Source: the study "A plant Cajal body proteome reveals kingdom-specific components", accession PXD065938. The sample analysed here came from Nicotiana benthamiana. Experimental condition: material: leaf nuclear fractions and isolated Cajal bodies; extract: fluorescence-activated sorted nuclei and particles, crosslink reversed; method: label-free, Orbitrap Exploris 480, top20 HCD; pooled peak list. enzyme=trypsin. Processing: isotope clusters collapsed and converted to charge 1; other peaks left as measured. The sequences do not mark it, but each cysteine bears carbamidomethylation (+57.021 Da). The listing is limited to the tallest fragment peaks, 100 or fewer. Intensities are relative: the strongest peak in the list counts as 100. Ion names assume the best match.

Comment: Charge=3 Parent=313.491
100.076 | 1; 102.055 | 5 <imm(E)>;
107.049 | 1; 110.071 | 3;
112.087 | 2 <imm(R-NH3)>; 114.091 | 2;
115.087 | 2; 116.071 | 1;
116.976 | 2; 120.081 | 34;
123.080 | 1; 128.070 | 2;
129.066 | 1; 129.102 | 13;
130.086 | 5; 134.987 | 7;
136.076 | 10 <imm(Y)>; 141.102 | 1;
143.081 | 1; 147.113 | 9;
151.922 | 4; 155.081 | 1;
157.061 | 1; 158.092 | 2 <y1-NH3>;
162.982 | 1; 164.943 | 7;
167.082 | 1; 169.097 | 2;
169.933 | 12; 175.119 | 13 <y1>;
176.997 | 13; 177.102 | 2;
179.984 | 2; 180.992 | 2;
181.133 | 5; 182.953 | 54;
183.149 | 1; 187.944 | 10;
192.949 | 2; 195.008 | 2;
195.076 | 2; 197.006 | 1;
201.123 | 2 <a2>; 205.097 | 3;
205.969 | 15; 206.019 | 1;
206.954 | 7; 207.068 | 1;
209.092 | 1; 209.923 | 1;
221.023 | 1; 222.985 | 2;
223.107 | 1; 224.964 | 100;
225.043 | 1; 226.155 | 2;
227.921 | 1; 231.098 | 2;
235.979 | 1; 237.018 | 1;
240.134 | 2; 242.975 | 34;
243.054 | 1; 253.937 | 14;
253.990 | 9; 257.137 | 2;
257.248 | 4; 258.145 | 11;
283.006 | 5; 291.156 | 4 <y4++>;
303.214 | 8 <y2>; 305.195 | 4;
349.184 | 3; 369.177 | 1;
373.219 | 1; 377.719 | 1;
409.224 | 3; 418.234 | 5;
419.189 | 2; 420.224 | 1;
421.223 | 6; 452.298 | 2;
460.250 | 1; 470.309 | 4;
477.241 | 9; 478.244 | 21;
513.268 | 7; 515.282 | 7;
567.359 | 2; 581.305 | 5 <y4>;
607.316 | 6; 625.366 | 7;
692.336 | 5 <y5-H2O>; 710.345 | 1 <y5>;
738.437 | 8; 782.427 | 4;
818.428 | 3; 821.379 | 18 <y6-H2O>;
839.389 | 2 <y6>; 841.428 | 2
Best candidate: VEEYDKR
ID confidence: highly likely, 90%
Modified residues: none | Explained intensity: 12% | Observed mass: 937.451 Da | Order taken from the database: Y4-D5